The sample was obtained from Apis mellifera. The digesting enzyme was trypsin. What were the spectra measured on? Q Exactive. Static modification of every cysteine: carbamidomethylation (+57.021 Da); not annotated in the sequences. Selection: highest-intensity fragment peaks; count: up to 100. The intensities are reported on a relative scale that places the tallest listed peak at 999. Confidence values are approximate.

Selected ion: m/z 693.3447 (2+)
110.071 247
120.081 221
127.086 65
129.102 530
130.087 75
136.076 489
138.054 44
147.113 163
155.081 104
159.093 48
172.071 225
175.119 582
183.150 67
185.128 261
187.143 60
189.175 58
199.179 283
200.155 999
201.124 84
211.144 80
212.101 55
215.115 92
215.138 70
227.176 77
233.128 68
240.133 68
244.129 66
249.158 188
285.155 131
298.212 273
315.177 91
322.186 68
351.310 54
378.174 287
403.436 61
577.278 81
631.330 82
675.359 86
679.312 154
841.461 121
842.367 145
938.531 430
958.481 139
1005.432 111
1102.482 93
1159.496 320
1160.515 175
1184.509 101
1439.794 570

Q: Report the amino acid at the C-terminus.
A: Arginine (R)

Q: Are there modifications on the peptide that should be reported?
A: None to report.

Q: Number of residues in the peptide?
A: Length: 11 residues.

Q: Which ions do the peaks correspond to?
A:
175.119 y1+
322.186 y2+
679.312 y5+
842.367 y6+
1005.432 y7+
1102.482 y8+
1159.496 y9+
227.176 b2+
199.179 a2+
120.081 imm F
136.076 imm Y

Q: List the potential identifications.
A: ILGPYYNNEFR (very strong)

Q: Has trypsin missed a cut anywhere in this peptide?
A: No missed sites.

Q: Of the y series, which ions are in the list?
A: y1, y2, y5, y6, y7, y8 and y9.